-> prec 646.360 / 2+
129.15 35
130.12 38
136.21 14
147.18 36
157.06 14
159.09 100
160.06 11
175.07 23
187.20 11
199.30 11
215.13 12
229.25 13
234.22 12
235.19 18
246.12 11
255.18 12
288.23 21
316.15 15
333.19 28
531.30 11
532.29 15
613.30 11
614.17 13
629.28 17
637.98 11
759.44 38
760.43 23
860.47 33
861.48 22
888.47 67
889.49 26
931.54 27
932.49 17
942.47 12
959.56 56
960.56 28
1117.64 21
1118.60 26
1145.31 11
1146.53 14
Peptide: RLVYLNEAWK
Confidence: 99%
Molecular formula: C61H94N16O15
Bond coverage: 5 of 9
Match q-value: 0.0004
Measured neutral mass: 1290.705 Da
Residues the ladder does not order: R1-Y4, L5-N6
Matched peaks: 129.15 (a1); 130.12 (y1-NH3); 136.21 (imm(Y)); 147.18 (y1); 159.09 (imm(W)); 316.15 (y2-NH3); 333.19 (y2); 532.29 (b4); 629.28 (y5-H2O); 759.44 (b6); 760.43 (y6); 860.47 (a7); 888.47 (b7); 889.49 (b7 isotope); 931.54 (a8); 942.47 (b8-NH3); 959.56 (b8); 960.56 (b8 isotope); 1117.64 (y9-H2O or a9); 1118.60 (y9-NH3)

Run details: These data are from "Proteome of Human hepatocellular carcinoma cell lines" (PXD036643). The sample analysed here came from Homo sapiens. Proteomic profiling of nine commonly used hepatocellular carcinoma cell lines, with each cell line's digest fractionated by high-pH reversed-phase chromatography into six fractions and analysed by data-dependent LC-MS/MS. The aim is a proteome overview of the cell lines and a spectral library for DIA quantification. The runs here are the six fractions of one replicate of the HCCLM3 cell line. Experimental condition: run type: fraction series; strain: HCCLM3; material: cultured cells; health: hepatocellular carcinoma; medium: DMEM with 10% fetal bovine serum; extract: whole-cell lysate tryptic peptides, high-pH reversed-phase fractionated; fraction: 6. Proteolysis was carried out with trypsin. For these measurements the instrument was Q Exactive HF and fragmentation was done by HCD. Fragments were measured at unit resolution, so match them within 0.5 m/z.